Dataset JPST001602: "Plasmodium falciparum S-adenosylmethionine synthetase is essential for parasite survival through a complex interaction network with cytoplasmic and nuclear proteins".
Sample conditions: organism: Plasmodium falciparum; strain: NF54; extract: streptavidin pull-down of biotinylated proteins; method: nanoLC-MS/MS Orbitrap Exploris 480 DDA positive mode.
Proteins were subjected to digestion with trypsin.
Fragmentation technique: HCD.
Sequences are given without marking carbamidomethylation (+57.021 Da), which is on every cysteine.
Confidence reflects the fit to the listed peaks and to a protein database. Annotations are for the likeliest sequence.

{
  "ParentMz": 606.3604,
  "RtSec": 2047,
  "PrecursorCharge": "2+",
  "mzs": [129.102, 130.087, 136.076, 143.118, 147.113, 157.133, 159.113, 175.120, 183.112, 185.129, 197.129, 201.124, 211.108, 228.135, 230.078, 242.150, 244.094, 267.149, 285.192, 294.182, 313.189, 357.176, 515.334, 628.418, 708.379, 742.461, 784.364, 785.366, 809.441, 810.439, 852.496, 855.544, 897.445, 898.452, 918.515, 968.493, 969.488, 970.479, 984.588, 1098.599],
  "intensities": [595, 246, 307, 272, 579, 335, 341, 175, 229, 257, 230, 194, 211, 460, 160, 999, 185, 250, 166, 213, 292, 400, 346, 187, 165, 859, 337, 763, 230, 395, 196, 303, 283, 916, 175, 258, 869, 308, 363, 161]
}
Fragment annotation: 175.120 y1 +R | 515.334 y4 +LLN | 628.418 y5 +I | 742.461 y6 +N | 855.544 y7 +I | 984.588 y8 +E | 228.135 b2 +LN | 357.176 b3 +E | 211.108 b2-NH3
Leading candidate: LNEINILLNR
Estimated probability: 0.99
Chemical formula: C53H94N16O16
Intensity explained: 23%
Bond coverage: 6 of 9
Neutral mass: 1210.706 Da